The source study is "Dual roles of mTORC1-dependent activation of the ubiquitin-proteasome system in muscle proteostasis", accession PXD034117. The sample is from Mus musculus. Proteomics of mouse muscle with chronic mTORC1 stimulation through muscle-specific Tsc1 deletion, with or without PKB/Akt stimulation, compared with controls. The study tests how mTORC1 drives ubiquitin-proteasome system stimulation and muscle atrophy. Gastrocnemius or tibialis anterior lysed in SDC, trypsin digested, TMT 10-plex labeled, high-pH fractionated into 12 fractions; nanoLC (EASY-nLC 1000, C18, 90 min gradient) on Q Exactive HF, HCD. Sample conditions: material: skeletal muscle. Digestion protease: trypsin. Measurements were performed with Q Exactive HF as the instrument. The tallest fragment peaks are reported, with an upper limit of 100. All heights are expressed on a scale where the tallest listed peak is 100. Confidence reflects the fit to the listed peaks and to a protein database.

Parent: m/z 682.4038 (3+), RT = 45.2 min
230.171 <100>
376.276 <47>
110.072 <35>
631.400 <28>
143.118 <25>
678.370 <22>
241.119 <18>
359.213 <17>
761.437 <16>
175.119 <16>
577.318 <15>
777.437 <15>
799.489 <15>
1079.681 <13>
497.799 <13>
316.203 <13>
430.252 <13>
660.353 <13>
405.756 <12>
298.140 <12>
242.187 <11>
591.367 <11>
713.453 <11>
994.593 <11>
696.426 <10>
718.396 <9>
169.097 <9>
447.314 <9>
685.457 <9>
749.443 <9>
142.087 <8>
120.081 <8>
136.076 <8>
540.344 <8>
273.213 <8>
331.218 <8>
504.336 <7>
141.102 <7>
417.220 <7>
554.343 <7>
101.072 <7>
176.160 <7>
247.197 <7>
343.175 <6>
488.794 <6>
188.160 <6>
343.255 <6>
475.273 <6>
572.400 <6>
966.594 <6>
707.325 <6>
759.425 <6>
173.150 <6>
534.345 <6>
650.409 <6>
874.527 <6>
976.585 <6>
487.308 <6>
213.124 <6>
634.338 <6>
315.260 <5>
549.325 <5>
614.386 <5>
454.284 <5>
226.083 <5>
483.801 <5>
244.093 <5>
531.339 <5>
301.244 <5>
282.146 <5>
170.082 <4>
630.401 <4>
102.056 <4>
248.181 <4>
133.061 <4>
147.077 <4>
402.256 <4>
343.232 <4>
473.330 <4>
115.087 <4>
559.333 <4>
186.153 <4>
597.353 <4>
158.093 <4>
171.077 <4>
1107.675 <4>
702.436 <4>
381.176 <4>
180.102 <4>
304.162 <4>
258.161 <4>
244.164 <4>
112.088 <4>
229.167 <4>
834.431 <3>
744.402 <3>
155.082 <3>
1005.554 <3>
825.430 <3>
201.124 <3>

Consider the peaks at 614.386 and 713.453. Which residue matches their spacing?
A difference of 99.067 is observed; it matches valine (V), residue mass 99.068.

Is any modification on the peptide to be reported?
Yes, this peptide carries a TMT 6/10/11-plex tag on the N-terminus, oxidation on M10 and a TMT 6/10/11-plex tag on K14.

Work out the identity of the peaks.
230.171  whole tag
376.276  y1
761.437  y5-64
1079.681  a8
497.799  b7^2+
405.756  b5^2+
591.367  y3
713.453  b4
994.593  b7
696.426  b4-17
685.457  a4
504.336  y2
554.343  b8^2+
101.072  immonium Q
488.794  b7-18^2+
966.594  a7
874.527  y6-64
976.585  b7-18
487.308  y2-17
614.386  b3
454.284  b6^2+
102.056  immonium E
597.353  b3-17
1107.675  b8
258.161  b2^2+
112.088  immonium R-17
825.430  y5

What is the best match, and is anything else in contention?
[+229.1629]-REVVPPSIIM[+15.9949]SSQK[+229.1629] (99%)

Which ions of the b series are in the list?
b2, b3, b4, b5, b6, b7 and b8.

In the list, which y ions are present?
y1, y2, y3 and y5.

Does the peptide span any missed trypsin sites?
1, after R1.